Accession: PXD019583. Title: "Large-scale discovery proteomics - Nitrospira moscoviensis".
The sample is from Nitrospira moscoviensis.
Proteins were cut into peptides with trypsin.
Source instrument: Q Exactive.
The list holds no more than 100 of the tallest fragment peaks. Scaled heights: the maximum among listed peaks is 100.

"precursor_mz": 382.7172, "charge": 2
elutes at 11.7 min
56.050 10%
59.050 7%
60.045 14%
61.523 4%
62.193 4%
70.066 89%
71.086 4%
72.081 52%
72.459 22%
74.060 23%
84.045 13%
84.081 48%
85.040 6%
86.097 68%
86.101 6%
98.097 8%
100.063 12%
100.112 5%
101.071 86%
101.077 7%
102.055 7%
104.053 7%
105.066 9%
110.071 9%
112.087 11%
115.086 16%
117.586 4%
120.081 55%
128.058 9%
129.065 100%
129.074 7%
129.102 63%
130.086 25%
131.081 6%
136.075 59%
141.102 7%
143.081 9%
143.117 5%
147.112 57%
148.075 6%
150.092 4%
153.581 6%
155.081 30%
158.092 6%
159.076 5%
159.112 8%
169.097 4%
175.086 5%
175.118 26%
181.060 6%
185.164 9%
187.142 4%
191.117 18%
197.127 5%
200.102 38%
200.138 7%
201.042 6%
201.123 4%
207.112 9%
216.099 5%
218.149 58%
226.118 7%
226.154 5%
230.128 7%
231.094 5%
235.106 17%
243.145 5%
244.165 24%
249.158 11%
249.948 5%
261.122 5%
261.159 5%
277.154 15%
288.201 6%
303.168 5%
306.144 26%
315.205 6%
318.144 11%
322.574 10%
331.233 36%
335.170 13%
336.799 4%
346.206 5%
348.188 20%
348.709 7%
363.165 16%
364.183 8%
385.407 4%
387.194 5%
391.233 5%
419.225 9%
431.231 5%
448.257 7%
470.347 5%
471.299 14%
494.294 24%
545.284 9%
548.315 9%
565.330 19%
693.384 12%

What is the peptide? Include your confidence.
#1 AGAAYLAK [high]

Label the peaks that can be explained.
147.112  y(1)
218.149  y(2)
331.233  y(3)
494.294  y(4)
565.330  y(5)
693.384  y(7)
129.065  b(2)
200.102  b(3)
129.102  y(1)-H2O
130.086  y(1)-NH3
200.138  y(2)-H2O
201.123  y(2)-NH3
101.071  a(2)
306.144  int AAY
348.188  int AYL
363.165  int GAAY
419.225  int AAYL
84.081  imm K-NH3
86.097  imm L/I
136.075  imm Y

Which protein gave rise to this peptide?
Peptidyl-prolyl cis-trans isomerase (fkpA, A0A0K2GB55), residues 100 to 107.